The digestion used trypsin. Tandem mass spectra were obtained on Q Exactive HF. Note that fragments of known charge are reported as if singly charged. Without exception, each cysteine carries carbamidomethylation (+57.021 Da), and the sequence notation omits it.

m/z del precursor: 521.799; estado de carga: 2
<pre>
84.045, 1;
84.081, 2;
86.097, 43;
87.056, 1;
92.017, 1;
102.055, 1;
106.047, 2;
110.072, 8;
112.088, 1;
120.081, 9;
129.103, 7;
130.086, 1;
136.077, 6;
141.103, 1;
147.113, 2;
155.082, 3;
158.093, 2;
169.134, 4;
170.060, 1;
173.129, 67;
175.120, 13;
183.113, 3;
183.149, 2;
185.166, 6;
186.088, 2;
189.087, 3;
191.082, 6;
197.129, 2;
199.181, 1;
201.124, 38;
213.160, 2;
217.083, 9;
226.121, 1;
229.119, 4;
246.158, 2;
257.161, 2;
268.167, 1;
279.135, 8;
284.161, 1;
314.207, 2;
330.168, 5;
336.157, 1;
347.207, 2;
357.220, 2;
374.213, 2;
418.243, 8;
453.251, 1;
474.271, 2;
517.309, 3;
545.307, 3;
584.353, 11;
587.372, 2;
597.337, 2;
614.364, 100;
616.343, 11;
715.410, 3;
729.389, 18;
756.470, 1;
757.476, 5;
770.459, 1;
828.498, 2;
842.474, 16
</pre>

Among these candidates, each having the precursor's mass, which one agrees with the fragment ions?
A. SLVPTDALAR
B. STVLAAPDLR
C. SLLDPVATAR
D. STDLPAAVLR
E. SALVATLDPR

Chosen: C (SLLDPVATAR). Matched b and y ions stand at 5 for A, 2 for B, 10 for C, 2 for D and 1 for E.

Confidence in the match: very high
Explained peaks: 86.097 = immonium L/I, 112.088 = immonium R-NH3, 158.093 = y1-NH3, 169.134 = int PV-CO, 173.129 = a2, 175.120 = y1, 183.113 = b2-H2O, 197.129 = int PV, 201.124 = b2, 229.119 = int LD, 246.158 = y2, 268.167 = int PVA, 314.207 = b3, 347.207 = y3, 418.243 = y4, 517.309 = y5, 597.337 = y6-NH3, 614.364 = y6, 729.389 = y7, 842.474 = y8